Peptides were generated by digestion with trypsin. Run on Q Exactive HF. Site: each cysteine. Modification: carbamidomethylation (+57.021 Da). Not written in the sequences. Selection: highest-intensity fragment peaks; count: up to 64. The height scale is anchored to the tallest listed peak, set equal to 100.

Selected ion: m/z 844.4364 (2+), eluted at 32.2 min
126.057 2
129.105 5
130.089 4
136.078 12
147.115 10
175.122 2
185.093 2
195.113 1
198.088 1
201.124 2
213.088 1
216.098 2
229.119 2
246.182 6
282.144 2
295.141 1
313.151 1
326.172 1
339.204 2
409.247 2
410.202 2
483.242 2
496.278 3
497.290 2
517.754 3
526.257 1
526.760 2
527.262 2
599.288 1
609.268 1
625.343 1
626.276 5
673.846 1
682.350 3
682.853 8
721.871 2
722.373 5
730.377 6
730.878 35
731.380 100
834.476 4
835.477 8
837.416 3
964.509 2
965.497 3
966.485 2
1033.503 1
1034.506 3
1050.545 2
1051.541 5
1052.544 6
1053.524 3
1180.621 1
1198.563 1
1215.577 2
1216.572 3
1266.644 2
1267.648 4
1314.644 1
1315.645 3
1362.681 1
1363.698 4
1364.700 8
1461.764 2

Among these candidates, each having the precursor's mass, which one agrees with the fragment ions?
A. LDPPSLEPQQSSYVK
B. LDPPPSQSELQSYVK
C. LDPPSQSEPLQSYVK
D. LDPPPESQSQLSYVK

C

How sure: 0.99
Ions assigned:
| m/z | ion |
|---|---|
| 130.089 | y1-17 |
| 136.078 | immonium Y |
| 147.115 | y1 |
| 201.124 | a2 |
| 229.119 | b2 |
| 246.182 | y2 |
| 326.172 | b3 |
| 409.247 | y3 |
| 496.278 | y4 |
| 721.871 | y13-17(2+) |
| 730.377 | y13(2+) |
| 834.476 | y7 |
| 1050.545 | y9 |
| 1362.681 | y12 |